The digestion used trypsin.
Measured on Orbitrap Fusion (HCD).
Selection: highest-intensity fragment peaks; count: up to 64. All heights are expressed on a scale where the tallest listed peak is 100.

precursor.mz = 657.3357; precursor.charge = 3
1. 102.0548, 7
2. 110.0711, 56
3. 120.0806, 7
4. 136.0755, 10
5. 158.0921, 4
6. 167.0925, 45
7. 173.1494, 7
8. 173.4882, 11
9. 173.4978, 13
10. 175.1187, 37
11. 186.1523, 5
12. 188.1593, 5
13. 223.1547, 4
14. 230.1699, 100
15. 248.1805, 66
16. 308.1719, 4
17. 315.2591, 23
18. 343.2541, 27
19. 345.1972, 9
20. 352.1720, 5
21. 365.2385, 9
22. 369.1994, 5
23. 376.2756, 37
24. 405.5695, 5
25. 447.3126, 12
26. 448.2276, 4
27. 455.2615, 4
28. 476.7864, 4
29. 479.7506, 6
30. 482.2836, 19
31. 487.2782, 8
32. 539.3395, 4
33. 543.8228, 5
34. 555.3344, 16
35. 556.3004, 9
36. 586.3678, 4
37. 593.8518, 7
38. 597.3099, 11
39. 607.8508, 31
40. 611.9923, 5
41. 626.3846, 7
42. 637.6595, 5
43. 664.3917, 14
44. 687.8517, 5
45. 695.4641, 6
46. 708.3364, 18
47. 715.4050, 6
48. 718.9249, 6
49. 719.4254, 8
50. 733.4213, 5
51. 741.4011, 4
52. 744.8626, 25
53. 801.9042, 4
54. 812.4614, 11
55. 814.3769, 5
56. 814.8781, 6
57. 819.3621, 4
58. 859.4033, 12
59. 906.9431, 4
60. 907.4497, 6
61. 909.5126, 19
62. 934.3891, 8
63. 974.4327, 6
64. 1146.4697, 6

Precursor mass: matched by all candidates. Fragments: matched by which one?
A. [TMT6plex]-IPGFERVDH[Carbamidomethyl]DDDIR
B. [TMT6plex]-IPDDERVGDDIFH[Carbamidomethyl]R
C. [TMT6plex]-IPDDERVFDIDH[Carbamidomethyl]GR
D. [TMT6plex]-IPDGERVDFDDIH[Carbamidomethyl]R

D

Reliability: strong, 90%
Interpreted peaks: 102.0548 imm E, 110.0711 imm H, 120.0806 imm F, 158.0921 y1-17, 175.1187 y1, 230.1699 tag ion, 315.2591 a1, 343.2541 b1, 352.1720 y2-17, 369.1994 y2, 482.2836 y3, 555.3344 b3, 556.3004 b8^2, 597.3099 y4, 708.3364 y11^2, 741.4011 b5, 744.8626 b11^2, 814.3769 y13^2, 814.8781 y13^2 iso1, 859.4033 y6, 974.4327 y7